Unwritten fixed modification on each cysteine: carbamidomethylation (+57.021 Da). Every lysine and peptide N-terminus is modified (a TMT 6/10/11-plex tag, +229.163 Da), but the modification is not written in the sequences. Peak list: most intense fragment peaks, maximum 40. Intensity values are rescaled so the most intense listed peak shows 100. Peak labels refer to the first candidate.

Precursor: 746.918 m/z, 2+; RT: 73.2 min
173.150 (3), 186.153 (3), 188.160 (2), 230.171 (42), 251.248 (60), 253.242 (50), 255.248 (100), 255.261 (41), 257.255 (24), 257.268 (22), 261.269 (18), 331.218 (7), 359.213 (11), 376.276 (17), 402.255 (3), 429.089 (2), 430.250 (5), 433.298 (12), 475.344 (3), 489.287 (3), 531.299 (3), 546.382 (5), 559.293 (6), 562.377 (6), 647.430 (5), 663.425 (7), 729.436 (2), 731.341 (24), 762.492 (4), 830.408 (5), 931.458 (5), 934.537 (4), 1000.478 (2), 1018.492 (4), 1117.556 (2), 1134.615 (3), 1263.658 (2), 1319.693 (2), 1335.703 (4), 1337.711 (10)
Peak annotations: 376.276 y1; 475.344 y2; 562.377 y3; 663.425 y4; 762.492 y5; 934.537 y7; 1134.615 y9; 359.213 b1; 430.250 b2; 559.293 b3; 731.341 b5; 830.408 b6; 931.458 b7; 1018.492 b8; 1117.556 b9; 1000.478 b8-H2O; 331.218 a1; 402.255 a2; 531.299 a3; 230.171 intact tag
Top hit: EAEGDVTSVK, probability 99%
Formula: C58[13C]8H111N13[15N]2O23
Backbone bonds with an ion: 8 of 9
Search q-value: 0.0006
Order not shown by the fragments: G4-D5

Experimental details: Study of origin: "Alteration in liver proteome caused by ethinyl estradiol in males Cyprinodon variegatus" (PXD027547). Species of origin: Cyprinodon variegatus. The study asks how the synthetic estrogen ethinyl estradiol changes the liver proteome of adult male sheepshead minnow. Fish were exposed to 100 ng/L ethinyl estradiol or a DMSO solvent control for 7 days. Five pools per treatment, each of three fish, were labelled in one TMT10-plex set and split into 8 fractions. Sample conditions: run type: fraction series; material: liver; sex: male; TMT mix: 5 ethinyl estradiol 100 ng/L pools and 5 solvent control (DMSO) pools; time: 7 days exposure. Enzymatic digestion was performed using trypsin. The measurements were made on LTQ Orbitrap Elite.